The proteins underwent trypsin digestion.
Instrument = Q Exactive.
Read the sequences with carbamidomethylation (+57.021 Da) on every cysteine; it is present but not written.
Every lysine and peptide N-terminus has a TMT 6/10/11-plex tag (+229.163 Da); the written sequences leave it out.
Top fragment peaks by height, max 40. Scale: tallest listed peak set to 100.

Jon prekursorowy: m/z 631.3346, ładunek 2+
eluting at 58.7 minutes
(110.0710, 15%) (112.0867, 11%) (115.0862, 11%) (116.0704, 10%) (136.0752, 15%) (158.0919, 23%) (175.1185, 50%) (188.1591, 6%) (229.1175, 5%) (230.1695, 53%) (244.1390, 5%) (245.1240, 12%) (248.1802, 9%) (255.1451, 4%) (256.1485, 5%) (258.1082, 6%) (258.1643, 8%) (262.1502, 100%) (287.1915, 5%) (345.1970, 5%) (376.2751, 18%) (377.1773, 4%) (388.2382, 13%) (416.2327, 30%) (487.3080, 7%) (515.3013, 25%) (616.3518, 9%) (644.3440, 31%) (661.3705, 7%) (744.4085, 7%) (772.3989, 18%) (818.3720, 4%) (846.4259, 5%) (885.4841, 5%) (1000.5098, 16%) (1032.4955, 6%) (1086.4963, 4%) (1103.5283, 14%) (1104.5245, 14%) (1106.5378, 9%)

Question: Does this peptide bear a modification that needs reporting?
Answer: No, none to report.

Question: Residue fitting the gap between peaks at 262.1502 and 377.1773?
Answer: The spacing comes out at 115.0271. That corresponds to aspartate (D), residue mass 115.0269.

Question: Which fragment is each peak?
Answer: 262.1502 [y(2)], 230.1695 [whole tag], 175.1185 [y(1)], 644.3440 [b(4)], 416.2327 [b(2)], 515.3013 [b(3)], 158.0919 [y(1)-17], 772.3989 [b(5)], 1000.5098 [b(7)], 388.2382 [a(2)], 245.1240 [y(2)-17], 112.0867 [R-17 immonium], 616.3518 [a(4)], 487.3080 [a(3)], 744.4085 [a(5)], 258.1082 [internal EQ], 287.1915 [b(1)], 229.1175 [internal EV], 244.1390 [y(2)-18], 846.4259 [y(7)], 885.4841 [b(6)], 377.1773 [y(3)]

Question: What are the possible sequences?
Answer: GEVEQLDSR
Chance of being right: 99%

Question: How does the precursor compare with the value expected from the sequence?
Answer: Referenced to the computed m/z of 631.3329, the error is +2.7 ppm.

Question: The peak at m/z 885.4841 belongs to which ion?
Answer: m/z 885.4841 is identified as b(6), representing the first 6 residues (GEVEQL), charge 1+.